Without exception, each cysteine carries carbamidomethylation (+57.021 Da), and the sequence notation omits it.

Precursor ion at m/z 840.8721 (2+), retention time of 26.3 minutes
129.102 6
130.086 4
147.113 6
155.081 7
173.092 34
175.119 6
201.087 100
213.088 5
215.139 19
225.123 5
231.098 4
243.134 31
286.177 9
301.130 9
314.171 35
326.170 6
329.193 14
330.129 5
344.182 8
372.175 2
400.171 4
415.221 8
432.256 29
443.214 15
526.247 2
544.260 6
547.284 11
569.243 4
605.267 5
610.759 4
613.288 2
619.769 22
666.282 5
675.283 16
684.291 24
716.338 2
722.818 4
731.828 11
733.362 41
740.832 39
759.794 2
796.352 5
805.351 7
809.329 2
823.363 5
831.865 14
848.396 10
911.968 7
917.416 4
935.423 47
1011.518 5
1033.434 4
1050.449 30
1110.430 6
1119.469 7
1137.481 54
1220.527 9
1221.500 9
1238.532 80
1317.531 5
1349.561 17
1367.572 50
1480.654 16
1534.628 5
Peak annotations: 201.087 is b2, 1238.532 is y10, 1137.481 is y9, 1367.572 is y11, 935.423 is y7, 733.362 is y5, 740.832 is y12²⁺, 314.171 is b3, 173.092 is a2, 243.134 is EI internal, 1050.449 is y8, 432.256 is y3, 684.291 is y11²⁺, 619.769 is y10²⁺, 215.139 is EI-CO internal, 1349.561 is y11-H2O, 675.283 is y11-H2O²⁺, 1480.654 is y12, 443.214 is b4, 831.865 is prec-H2O²⁺, 547.284 is y4, 731.828 is y12-H2O²⁺, 848.396 is y6, 286.177 is a3, 1221.500 is y10-NH3, 1220.527 is y10-H2O, 344.182 is IET internal, 415.221 is a4, 805.351 is y13²⁺, 1119.469 is y9-H2O, 544.260 is b5, 147.113 is y1, 129.102 is y1-H2O, 326.170 is IET-H2O internal, 796.352 is y13-H2O²⁺, 225.123 is EI-H2O internal, 213.088 is ET-H2O internal, 1534.628 is b13, 917.416 is y7-H2O, 231.098 is ET internal, 610.759 is y10-H2O²⁺, 130.086 is y1-NH3, 569.243 is y9²⁺, 372.175 is EIE internal, 716.338 is y5-NH3, 526.247 is b5-H2O, 613.288 is b6-H2O
Proposed sequence: AEIETSDSDWDREK
Confidence: confident
Also possible: none
PTMs: none
Precursor error: +1.3 ppm
Explained intensity: 90%
Source protein: Chaperonin GroEL 1 (groEL1, Q0RRL9)
Protein's organism: Frankia alni
Measured neutral mass: 1679.730 Da
Stretches of unproven order: R12-E13

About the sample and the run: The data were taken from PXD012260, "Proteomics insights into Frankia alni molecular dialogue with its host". This one is from Frankia alni ACN14a. Experimental condition: strain: ACN14a. The sample was digested using trypsin. The measurements were made on Q Exactive.